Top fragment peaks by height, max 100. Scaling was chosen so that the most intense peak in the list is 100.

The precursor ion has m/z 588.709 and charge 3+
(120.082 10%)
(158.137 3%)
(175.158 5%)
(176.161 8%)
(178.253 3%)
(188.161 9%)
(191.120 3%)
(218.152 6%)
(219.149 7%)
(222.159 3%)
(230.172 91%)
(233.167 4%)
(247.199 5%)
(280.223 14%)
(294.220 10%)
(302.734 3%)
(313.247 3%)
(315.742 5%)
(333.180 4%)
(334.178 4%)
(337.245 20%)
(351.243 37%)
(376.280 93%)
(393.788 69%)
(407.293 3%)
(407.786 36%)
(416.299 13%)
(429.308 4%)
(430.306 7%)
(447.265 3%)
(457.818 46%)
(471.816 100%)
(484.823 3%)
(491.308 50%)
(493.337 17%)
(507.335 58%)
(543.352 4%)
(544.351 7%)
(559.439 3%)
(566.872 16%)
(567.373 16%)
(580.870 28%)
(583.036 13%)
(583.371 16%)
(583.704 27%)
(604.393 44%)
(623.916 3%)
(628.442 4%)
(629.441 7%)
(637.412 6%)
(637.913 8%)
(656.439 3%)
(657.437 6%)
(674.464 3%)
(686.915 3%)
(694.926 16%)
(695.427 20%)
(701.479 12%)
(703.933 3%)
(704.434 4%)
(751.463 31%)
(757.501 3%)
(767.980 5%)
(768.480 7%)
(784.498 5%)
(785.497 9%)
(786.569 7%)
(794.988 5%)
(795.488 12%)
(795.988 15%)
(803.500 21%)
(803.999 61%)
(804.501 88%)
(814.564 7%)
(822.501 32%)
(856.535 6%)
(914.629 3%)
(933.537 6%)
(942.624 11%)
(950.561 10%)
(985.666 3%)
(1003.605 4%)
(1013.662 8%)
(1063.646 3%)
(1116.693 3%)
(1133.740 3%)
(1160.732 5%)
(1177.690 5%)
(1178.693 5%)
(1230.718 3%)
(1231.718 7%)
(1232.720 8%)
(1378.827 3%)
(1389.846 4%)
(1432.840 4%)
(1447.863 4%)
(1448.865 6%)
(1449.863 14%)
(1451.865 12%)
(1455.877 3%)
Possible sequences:
1. [+229.1629]-K[+229.1629]NLQAFLDK[+229.1629] - 99%
Molecular formula: C73[13C]12H141N16[15N]3O20 | Backbone bonds with an ion: 8 of 8 | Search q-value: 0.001 | Protein: Rhodanese domain protein (Dhaf_1513, B8FP40) | Location: 148-156 | Measured neutral mass: 1763.105 Da
Peak labels: 471.82 -> b4²⁺, 376.28 -> y1, 230.17 -> whole tag, 507.34 -> b5²⁺, 491.31 -> y2, 604.39 -> y3, 351.24 -> b2²⁺, 407.79 -> b3²⁺, 822.50 -> y5, 751.46 -> y4, 580.87 -> b6²⁺, 583.70 -> p-NH3³⁺ M+2, 695.43 -> b8²⁺ M+1, 583.37 -> p-NH3³⁺ M+1, 694.93 -> b8²⁺, 583.04 -> p-NH3³⁺, 701.48 -> b2, 942.62 -> b4, 120.08 -> Imm-F, 294.22 -> b1²⁺, 950.56 -> y6, 637.91 -> b7²⁺ M+1, 1013.66 -> b5, 814.56 -> b3, 786.57 -> a3, 637.41 -> b7²⁺, 933.54 -> y6-NH3, 1178.69 -> y8 M+1, 1177.69 -> y8, 1160.73 -> b6, 1063.65 -> y7, 914.63 -> a4, 559.44 -> a1, 985.67 -> a5

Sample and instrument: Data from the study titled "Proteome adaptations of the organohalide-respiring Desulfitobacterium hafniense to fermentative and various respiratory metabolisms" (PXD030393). Sample from Desulfitobacterium hafniense DCB-2. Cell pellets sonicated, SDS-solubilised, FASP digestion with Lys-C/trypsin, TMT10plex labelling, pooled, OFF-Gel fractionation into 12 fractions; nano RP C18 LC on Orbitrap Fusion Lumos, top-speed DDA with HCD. Proteins were cut into peptides with trypsin. Peptides were fragmented with HCD and the spectra were recorded on Orbitrap Fusion Lumos.